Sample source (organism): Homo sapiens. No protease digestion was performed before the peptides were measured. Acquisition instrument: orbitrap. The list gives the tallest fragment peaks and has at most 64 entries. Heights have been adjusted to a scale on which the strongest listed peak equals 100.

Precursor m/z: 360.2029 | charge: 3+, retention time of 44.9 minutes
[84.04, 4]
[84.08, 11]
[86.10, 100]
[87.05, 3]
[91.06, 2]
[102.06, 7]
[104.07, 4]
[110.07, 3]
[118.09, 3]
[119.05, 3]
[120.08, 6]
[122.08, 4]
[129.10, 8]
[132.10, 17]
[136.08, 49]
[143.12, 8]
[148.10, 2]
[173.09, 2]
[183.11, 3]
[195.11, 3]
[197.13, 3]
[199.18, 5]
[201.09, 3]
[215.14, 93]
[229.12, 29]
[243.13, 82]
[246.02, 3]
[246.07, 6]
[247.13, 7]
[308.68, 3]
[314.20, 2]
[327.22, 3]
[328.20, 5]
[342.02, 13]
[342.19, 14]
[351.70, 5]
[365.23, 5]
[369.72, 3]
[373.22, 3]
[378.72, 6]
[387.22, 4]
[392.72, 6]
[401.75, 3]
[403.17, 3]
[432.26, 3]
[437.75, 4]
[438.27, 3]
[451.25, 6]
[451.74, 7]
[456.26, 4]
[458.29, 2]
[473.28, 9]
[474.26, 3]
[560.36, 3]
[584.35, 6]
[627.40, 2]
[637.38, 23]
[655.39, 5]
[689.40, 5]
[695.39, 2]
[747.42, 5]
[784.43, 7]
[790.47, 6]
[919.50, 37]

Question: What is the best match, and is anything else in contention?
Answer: GLREKAEYL (99%)

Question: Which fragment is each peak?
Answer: 86.10 Imm-L/I, 136.08 Imm-Y, 637.38 b6-H2O, 132.10 y1, 84.08 Imm-K-NH3, 143.12 a2, 784.43 b7, 102.06 Imm-E, 584.35 b5, 392.72 b7++, 655.39 b6, 328.20 b6++, 456.26 b4, 84.04 Imm-E-H2O, 474.26 b8++, 327.22 b3, 627.40 a6

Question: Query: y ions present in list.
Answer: y1.

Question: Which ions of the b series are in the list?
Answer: b3, b4, b5, b6, b7 and b8.